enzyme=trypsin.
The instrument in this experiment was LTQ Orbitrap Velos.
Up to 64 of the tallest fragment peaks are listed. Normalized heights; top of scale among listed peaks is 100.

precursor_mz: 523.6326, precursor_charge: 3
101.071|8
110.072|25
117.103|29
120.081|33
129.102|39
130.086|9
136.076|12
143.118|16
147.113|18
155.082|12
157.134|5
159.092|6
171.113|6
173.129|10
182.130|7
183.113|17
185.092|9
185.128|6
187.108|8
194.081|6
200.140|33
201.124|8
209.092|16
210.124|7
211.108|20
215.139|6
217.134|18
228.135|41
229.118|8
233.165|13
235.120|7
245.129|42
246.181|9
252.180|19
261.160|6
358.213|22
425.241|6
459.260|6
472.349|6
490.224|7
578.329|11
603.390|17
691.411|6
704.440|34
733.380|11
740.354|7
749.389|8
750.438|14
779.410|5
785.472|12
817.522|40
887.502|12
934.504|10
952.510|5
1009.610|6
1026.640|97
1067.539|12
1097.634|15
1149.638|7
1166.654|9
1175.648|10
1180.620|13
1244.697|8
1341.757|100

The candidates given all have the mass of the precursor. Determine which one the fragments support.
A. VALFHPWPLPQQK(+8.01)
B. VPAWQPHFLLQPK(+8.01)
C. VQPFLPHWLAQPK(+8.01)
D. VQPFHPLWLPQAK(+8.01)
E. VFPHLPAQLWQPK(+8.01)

C fits best. Per candidate, the matched b and y ions number 1 for A, 1 for B, 7 for C, 5 for D and 1 for E.

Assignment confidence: 0.99
Explained peaks:
y2 252.180
y6 750.438
y7 887.502
y9 1097.634
y10 1244.697
y11 1341.757
b2 228.135
b2-H2O 210.124
b2-NH3 211.108
a2 200.140
int. PFL 358.213
int. PHWLAQ 733.380
imm. Q 101.071
imm. H 110.072
imm. F 120.081
imm. W 159.092